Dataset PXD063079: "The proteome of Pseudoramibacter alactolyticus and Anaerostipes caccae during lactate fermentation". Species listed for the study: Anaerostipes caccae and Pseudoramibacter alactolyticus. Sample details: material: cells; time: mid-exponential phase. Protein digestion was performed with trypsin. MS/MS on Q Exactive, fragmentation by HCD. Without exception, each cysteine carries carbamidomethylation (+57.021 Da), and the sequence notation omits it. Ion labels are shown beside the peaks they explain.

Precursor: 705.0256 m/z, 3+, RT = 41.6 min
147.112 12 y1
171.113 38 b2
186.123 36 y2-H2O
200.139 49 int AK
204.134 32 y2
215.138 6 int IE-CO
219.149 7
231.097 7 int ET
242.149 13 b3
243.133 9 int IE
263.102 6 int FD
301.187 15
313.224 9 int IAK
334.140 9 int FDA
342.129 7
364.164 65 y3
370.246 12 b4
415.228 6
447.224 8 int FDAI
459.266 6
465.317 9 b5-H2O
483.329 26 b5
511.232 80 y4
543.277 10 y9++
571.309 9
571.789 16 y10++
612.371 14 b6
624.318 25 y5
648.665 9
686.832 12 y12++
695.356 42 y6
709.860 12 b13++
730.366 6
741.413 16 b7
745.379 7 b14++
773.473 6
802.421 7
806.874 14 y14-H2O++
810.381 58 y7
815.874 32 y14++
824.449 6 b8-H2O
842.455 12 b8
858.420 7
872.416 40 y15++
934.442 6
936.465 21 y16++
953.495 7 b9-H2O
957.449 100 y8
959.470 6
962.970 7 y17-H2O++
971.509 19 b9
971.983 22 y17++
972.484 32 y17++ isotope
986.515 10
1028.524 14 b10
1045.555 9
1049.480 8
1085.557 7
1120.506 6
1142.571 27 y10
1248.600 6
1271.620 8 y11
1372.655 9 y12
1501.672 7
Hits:
- GIAKIEETEGKFDAIFCGK [confident, 99%]
Elemental formula: C94H149N23O30S; Backbone bonds with an ion: 17 of 18; Protein: Electron transfer flavoprotein small subunit (etfB, E6MI06); Residues: 105-123; Protein's organism: Pseudoramibacter alactolyticus; Precursor neutral mass: 2112.055 Da